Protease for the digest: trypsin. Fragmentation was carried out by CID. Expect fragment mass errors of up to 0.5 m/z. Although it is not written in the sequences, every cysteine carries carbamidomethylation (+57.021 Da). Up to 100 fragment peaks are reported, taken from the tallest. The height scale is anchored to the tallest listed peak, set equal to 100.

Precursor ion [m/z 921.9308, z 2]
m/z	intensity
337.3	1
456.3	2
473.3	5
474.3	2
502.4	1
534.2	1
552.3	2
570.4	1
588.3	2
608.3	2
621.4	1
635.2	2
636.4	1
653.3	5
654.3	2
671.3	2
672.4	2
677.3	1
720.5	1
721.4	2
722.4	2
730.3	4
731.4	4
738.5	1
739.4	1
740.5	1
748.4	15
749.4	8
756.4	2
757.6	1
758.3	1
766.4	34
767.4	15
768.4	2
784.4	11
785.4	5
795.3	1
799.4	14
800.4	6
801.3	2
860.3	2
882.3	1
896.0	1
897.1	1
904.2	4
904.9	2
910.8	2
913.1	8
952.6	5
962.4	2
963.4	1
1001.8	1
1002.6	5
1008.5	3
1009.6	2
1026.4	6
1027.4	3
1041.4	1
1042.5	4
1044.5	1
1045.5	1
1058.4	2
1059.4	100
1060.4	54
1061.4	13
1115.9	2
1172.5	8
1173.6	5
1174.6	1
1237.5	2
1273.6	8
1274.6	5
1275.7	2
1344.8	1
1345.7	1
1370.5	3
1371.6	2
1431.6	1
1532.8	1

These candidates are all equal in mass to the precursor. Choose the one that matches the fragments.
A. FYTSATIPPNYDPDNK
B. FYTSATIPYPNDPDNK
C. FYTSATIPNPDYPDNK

(B)

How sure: high, 99%
What each peak is:
1059.4 → y9+
1060.4 → y9+ isotope
766.4 → b7-H2O+
767.4 → b7-H2O+ isotope
799.4 → y7+
784.4 → b7+
1172.5 → y10+
1273.6 → y11+
913.1 → p-H2O++
1026.4 → b9-H2O+
800.4 → y7+ isotope
1173.6 → y10+ isotope
473.3 → y4+
785.4 → b7+ isotope
1274.6 → y11+ isotope
653.3 → b6-H2O+
1042.5 → y9-NH3+
1370.5 → b12+
1027.4 → b9-H2O+ isotope
671.3 → b6+
1371.6 → b12+ isotope
552.3 → b5-H2O+
474.3 → y4+ isotope
654.3 → b6-H2O+ isotope